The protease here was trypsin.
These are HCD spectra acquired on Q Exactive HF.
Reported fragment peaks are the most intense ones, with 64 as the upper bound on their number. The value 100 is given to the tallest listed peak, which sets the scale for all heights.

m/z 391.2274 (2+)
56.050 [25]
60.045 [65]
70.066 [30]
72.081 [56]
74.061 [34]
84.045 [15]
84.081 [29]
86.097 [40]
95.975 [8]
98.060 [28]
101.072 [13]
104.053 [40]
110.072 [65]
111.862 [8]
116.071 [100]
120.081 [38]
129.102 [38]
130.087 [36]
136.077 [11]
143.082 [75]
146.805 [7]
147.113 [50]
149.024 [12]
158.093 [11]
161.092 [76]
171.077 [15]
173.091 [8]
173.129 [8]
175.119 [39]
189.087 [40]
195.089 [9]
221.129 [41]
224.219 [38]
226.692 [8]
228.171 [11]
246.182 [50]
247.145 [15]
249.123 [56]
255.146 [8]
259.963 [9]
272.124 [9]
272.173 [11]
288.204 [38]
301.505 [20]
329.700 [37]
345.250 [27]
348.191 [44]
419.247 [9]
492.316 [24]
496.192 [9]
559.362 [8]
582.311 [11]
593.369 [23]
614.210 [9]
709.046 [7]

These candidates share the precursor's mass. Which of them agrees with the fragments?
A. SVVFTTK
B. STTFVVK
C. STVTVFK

Pick B, STTFVVK. Match counts for b and y ions: 1 for A, 6 for B and 3 for C.

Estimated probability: 99%
Ions assigned: 60.045 (a1+); 72.081 (V immonium); 74.061 (T immonium); 84.081 (K-NH3 immonium); 120.081 (F immonium); 129.102 (y1-H2O+); 130.087 (y1-NH3+); 147.113 (y1+); 161.092 (a2+); 171.077 (b2-H2O+); 189.087 (b2+); 228.171 (y2-H2O+); 246.182 (y2+); 272.124 (b3-H2O+); 345.250 (y3+); 348.191 (int. TFV); 492.316 (y4+); 593.369 (y5+)